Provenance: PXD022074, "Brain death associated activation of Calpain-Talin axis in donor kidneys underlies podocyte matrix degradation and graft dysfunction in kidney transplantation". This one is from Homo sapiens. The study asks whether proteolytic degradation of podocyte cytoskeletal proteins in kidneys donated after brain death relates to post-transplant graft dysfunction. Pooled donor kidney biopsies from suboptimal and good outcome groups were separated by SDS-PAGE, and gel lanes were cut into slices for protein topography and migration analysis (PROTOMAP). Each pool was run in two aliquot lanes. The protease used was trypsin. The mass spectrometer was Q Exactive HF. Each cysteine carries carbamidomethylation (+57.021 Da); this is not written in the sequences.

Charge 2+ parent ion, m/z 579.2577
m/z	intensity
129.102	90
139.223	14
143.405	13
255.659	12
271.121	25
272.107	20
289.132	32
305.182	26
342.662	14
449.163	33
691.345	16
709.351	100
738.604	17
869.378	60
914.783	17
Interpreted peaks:
- y_3 +TGK, 305.182
- y_7, 709.351
- y_8 +C, 869.378
- b_2 +CK, 289.132
- b_3 +C, 449.163
- y_1-H2O, 129.102
- y_7-H2O, 691.345
- b_2-H2O, 271.121
- b_2-NH3, 272.107
Call: CKCPSGYTGK
Est. probability: 90%
Modified residues: only the fixed ones; Chemical formula: C47H76N14O16S2; Monoisotopic mass: 1156.5005 Da; Precursor error: +0.3 ppm; Bonds covered: 3 of 9; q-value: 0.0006; Protein match: Low-density lipoprotein receptor-related protein 2 (LRP2, P98164); Observed mass: 1156.501 Da